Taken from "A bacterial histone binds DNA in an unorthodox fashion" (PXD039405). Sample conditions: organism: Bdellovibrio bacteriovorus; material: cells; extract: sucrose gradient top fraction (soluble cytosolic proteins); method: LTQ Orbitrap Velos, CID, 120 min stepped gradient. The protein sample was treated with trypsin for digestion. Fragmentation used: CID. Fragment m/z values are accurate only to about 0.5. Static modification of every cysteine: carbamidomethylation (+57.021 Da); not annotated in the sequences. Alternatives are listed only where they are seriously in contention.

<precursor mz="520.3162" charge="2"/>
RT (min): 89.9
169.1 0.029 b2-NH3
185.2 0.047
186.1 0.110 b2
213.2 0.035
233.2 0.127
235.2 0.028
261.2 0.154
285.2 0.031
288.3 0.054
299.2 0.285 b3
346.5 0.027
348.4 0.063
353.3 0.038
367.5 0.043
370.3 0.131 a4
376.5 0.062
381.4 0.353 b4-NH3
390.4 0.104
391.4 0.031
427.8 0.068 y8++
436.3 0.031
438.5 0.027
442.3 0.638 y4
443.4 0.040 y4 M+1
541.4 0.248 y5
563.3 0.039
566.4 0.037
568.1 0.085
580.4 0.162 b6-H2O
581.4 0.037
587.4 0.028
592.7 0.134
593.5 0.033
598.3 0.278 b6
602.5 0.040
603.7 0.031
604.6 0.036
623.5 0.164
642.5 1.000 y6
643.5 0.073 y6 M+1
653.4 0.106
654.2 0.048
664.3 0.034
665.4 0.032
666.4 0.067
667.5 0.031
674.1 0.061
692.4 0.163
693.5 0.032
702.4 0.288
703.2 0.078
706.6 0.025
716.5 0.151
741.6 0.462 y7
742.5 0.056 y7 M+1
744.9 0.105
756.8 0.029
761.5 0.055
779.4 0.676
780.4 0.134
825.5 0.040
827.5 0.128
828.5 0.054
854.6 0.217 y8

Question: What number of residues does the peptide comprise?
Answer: The peptide has 10 residues.

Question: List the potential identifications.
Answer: GQLVTVPLGR
ID confidence: high, 99%
Close rivals: none found

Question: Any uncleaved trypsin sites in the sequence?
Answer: Missed sites: 0.

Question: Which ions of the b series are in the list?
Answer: b2, b3 and b6.

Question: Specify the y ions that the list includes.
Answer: y4, y5, y6, y7 and y8.

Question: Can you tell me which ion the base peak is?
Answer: The peak at m/z 642.5 belongs to y6, i.e. the last 6 residues (TVPLGR), charge 1+.